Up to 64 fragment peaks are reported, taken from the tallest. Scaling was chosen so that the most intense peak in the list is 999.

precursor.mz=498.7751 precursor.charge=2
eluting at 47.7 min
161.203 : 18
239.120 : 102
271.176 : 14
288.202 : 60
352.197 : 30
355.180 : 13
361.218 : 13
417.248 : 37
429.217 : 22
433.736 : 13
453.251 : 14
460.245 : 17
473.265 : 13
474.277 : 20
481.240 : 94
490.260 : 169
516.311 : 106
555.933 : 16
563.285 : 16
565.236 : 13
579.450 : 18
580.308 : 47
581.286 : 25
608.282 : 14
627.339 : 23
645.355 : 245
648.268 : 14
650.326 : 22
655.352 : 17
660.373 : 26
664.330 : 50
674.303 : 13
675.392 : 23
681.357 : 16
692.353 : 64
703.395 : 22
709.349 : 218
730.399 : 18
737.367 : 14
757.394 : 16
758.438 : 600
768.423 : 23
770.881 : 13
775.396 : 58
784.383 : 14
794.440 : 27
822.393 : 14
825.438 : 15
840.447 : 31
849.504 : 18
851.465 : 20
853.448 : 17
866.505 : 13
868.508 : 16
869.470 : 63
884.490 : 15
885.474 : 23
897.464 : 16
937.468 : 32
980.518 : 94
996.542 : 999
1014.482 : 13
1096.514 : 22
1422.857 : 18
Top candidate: none found
Observed mass: 995.536 Da

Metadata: The analysed material came from Homo sapiens. Enzymatic digestion was performed using trypsin. Tandem mass spectra were obtained on timsTOF Pro 2.